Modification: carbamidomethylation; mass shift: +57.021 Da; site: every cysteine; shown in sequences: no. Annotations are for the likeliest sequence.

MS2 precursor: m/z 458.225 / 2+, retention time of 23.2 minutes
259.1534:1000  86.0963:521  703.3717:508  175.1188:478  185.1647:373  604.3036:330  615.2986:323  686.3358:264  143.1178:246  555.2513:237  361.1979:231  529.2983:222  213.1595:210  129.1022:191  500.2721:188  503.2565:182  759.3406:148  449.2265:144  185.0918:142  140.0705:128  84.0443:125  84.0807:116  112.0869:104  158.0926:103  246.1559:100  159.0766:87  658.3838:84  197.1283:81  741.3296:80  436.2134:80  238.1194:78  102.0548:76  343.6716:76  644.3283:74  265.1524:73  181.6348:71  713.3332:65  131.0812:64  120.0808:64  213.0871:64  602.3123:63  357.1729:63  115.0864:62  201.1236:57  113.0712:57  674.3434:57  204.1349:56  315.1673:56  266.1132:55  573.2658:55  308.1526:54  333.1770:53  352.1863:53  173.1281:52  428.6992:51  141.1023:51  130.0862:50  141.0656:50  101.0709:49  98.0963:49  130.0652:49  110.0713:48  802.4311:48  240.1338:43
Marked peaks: 175.12 is y(1) +R | 361.20 is y(2) +W | 352.19 is y(5)++ +ADR | 213.09 is b(2) +[Gln->pyro-Glu]-QT | 555.25 is b(5) +ADR | 741.33 is b(6) +W | 158.09 is y(1)-NH3 | 500.27 is y(3)-NH3 | 615.30 is y(4)-NH3 | 308.15 is y(4)-NH3++ | 686.34 is y(5)-NH3 | 343.67 is y(5)-NH3++ | 266.11 is b(3)-H2O | 84.04 is a(1) | 185.09 is a(2) | 713.33 is a(6) | 101.07 is Imm-Q | 112.09 is Imm-R-NH3
Ranking:
1. [Gln->pyro-Glu]-QTADRWR [fair]
Neutral mass: 914.435 Da

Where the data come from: Sample origin: Mus musculus. Experimental condition: material: keratinocytes; genotype: Cre-inducible TurboID-MAP3K1 transgenic. Peptides were produced with trypsin as the protease. The measurements used Orbitrap Eclipse as the mass spectrometer and HCD for fragmentation.